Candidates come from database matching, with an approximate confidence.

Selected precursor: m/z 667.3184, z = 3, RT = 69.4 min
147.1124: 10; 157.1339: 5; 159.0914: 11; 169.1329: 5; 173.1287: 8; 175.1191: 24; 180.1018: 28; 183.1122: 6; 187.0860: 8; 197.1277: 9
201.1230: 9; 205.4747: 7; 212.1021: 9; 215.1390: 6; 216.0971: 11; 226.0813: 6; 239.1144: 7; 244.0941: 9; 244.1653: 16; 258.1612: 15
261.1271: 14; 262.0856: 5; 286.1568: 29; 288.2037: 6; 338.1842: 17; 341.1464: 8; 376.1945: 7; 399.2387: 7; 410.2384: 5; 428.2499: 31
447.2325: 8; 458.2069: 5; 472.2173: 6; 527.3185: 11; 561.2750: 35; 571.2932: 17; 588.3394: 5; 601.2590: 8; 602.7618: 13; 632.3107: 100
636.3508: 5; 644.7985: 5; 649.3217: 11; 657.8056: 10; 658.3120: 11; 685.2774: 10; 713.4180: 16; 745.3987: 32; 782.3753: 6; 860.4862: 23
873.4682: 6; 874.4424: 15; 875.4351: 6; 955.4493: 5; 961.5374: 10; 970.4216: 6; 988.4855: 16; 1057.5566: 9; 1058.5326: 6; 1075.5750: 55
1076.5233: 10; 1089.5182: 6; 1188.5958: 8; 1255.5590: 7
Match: VWLD[Carbamidomethyl]PNETNEIANANSR - moderate, 75%; VWLDPNE[Carbamidomethyl]TNEIANANSR - very weak, 10%
Too few site-determining ions to place the modification firmly.
Organism: Homo sapiens
Assignments (top candidate):
mz,ion
159.09,immonium W
175.12,y1+
212.10,PN internal
216.10,TN internal
226.08,NE-H2O internal
244.09,NE internal
258.16,a2+
286.16,b2+
341.15,PNE internal
376.19,y3+
399.24,b3+
447.23,y4+
472.22,WLD[Carbamidomethyl] internal
561.28,y5+
571.29,b4+
632.31,y6+
657.81,y12-H2O++
658.31,y12-H2O++ isotope
685.28,PNETNE internal
745.40,y7+
782.38,b6+
874.44,y8+
988.49,y9+
1089.52,y10+
1255.56,b10+

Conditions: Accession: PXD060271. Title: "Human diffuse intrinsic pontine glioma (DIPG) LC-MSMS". Species: Homo sapiens. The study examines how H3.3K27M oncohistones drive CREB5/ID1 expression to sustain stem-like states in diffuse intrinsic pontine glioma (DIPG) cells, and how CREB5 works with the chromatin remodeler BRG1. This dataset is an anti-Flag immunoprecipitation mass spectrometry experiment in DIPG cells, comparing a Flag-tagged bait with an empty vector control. Recorded for this sample: material: cells; extract: anti-Flag immunoprecipitation. The protein sample was treated with trypsin for digestion. Data were collected with HCD fragmentation on Q Exactive HF.